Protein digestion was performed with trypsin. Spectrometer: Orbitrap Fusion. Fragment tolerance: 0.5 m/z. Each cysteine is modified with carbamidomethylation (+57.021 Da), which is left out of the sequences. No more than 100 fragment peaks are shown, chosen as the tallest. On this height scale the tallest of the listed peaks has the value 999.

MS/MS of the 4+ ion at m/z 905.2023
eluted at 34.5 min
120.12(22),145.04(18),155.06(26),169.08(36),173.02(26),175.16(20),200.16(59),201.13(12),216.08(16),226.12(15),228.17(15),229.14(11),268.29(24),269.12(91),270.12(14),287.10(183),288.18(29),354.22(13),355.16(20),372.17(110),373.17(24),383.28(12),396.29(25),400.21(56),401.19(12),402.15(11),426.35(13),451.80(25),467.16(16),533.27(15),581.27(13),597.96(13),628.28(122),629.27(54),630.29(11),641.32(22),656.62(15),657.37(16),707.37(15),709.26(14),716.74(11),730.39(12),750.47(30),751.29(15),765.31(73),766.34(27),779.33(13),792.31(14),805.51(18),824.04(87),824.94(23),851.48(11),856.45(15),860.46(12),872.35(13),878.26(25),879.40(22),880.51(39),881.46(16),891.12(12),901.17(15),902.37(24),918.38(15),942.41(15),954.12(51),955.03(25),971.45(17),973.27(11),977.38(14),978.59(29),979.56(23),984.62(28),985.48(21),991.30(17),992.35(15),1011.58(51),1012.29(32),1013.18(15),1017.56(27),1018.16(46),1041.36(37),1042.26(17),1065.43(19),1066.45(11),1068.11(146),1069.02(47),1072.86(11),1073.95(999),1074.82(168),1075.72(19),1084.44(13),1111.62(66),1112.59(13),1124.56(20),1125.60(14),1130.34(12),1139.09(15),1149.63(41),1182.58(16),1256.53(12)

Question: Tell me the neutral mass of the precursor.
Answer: Using (m/z − 1.00728) × 4, the mass is 3616.780 Da.

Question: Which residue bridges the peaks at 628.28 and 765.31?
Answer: The gap comes to 137.03. The residue that fits is histidine (H), residue mass 137.06.

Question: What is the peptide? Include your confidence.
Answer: ATNIPAVQANKFDIIDFLFSMSEYHHPENIR (prob. 0.99)

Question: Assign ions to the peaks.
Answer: 175.16 (y(1)) | 628.28 (y(5)) | 765.31 (y(6)) | 902.37 (y(7)) | 451.80 (y(7)²⁺) | 641.32 (y(10)²⁺) | 824.04 (y(13)²⁺) | 954.12 (y(15)²⁺) | 1011.58 (y(16)²⁺) | 1068.11 (y(17)²⁺) | 1073.95 (y(27)³⁺) | 173.02 (b(2)) | 287.10 (b(3)) | 400.21 (b(4)) | 155.06 (b(2)-H2O) | 269.12 (b(3)-H2O) | 372.17 (a(4)) | 120.12 (immonium F) | 401.19 (b(4) isotope) | 629.27 (y(5) isotope) | 766.34 (y(6) isotope)

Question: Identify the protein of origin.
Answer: Integrator complex subunit 1 (IntS1, Q9W1C5, Drosophila melanogaster), residues 668 to 698.

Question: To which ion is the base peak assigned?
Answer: The ion at m/z 1073.95 is y(27)³⁺, corresponding to the last 27 residues (PAVQANKFDIIDFLFSMSEYHHPENIR), charge 3+.